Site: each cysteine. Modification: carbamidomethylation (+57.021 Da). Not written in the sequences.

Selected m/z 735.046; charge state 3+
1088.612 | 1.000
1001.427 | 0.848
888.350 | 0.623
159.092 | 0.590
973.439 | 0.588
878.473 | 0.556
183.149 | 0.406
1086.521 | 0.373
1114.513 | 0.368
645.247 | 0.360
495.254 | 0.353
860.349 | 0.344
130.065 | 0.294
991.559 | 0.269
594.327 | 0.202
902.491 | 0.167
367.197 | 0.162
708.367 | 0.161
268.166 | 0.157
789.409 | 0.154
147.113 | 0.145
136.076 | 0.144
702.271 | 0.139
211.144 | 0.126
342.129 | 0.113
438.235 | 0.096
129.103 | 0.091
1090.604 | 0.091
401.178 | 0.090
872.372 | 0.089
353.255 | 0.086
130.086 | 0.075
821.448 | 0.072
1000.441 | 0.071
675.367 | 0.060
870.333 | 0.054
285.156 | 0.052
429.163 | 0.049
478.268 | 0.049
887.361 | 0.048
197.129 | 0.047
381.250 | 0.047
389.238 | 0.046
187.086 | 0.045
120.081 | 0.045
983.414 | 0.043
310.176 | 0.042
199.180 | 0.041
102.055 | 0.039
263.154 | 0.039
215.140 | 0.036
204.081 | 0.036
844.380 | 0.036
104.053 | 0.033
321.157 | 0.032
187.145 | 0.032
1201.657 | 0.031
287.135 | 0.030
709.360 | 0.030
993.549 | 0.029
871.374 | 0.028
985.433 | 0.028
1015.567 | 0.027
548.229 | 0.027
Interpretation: LTVESPEDMWILNSAQLEK
Match probability: 85%
Molecular formula: C97H155N23O33S; Theoretical neutral mass: 2202.0878 Da; Explained intensity: 15%; Protein: Lipoprotein (TPE_0850, S6A389); Order taken from the database: L1-T2, V3-M9, S14-Q16, L17-E18
Assigned peaks:
102.06	imm(E)
104.05	imm(M)
129.10	y1-H2O
130.09	y1-NH3
147.11	y1
159.09	imm(W)
187.15	a2
197.13	b2-H2O
215.14	b2
389.24	y3
675.37	y6
789.41	y7
902.49	y8
1015.57	y9
1201.66	y10

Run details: Experimental condition: organism: Treponema pedis; material: cell pellet. The protease here was trypsin. Instrument | Q Exactive.